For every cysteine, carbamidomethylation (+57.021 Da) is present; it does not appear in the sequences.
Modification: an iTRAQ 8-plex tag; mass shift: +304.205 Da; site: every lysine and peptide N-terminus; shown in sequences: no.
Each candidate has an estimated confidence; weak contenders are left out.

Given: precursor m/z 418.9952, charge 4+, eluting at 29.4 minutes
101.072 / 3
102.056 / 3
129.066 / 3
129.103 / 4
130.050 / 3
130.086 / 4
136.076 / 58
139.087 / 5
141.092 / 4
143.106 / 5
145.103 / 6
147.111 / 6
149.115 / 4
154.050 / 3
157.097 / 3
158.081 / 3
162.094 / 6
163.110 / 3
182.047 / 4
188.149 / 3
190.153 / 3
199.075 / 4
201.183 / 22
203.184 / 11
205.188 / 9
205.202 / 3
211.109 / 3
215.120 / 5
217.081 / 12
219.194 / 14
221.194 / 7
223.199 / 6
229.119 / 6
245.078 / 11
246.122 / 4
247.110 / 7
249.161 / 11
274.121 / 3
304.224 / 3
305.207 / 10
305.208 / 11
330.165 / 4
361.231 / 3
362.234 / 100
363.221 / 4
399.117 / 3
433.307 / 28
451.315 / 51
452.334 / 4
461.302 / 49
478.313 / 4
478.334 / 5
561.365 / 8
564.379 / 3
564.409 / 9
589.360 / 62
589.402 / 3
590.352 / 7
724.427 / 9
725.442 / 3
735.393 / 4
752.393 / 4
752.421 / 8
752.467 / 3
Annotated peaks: 101.072 (Imm-Q), 102.056 (Imm-E), 136.076 (Imm-Y), 362.234 (b1), 433.307 (a2), 451.315 (y1), 461.302 (b2), 564.409 (y2), 724.427 (a4), 735.393 (b4-NH3), 752.421 (b4)
Peptide call: GVYQNNEIK
How sure: 0.90
Lower-ranked matches: n/a
Modifications: only the fixed ones
Elemental formula: C60[13C]14H121N19[15N]2O22
Monoisotopic mass: 1671.9405 Da
Error: +6.7 ppm
Share of listed intensity explained: 48%
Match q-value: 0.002
From protein: Vitellogenin domain-containing protein (APOB, A0ABI7X5H2)
Protein's organism: Felis catus
Precursor neutral mass: 1671.952 Da

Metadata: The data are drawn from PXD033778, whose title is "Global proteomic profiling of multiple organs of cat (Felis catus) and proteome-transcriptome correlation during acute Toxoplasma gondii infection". Sample from Felis catus. Recorded for this sample: time: 7 days post-infection. The protein sample was treated with trypsin for digestion. Data were collected on TripleTOF 5600.